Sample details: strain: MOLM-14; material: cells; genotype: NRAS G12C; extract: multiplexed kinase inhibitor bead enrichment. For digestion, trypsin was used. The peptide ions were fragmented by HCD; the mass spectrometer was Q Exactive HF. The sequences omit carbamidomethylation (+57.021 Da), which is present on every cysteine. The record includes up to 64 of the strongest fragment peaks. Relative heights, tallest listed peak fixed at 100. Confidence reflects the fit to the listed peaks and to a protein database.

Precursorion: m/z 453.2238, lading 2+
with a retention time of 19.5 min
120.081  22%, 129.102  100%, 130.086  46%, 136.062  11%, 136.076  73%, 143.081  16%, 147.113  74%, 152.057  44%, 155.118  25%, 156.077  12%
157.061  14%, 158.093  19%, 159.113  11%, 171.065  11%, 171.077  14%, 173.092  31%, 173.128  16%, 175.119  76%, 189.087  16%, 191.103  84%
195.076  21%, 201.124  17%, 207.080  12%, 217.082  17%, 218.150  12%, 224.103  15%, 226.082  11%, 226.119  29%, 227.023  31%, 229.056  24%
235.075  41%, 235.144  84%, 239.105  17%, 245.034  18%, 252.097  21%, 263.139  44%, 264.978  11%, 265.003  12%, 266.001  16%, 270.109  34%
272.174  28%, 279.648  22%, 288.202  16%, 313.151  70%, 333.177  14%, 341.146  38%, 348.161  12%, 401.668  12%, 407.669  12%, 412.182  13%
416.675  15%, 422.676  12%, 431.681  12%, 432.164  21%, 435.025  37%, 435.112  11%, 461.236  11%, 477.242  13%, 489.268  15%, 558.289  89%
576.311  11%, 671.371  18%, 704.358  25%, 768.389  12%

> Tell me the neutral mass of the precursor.
In daltons, 904.433, from (m/z − 1.00728) × 2.

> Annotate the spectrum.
{"147.113": "y1", "333.177": "y3", "461.236": "y4", "558.289": "y5", "279.648": "y5^2+", "671.371": "y6", "235.075": "b2", "348.161": "b3", "129.102": "y1-H2O", "130.086": "y1-NH3", "171.077": "b2-CH4SO", "207.080": "a2"}

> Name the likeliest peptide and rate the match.
M(ox)SLPQGEK (very high)